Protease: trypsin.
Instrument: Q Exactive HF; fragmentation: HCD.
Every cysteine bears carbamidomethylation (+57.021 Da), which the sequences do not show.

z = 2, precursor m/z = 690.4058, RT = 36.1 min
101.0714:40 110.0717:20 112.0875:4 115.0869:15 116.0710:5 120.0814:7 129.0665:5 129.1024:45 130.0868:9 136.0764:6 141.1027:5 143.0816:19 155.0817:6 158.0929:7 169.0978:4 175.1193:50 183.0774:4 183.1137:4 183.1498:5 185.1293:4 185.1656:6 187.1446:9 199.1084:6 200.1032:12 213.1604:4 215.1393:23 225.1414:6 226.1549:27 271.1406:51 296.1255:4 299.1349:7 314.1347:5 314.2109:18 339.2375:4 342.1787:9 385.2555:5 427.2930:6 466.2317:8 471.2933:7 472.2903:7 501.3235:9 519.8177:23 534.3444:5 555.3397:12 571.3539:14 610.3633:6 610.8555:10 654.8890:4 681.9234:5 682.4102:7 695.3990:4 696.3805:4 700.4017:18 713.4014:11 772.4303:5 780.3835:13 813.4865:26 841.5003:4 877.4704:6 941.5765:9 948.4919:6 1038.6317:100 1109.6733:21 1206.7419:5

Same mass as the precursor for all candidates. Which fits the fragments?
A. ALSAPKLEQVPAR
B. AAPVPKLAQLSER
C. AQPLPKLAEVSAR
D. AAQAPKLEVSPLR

AAQAPKLEVSPLR, labeled D.

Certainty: 99%
What each peak is:
1038.6317 y9
271.1406 b3
175.1193 y1
101.0714 imm(Q)
226.1549 int. PK
813.4865 y7
519.8177 y9^2+
1109.6733 y10
143.0816 b2
700.4017 y6
115.0869 a2
571.3539 y5
555.3397 y10^2+
200.1032 int. AQ
610.8555 y11-NH3^2+
342.1787 b4
941.5765 y8
471.2933 y8^2+
472.2903 y4
158.0929 y1-NH3
610.3633 y11-H2O^2+
385.2555 y3
141.1027 int. AP-CO
112.0875 imm(R-NH3)
339.2375 int. PKL
169.0978 int. AP
654.8890 y12^2+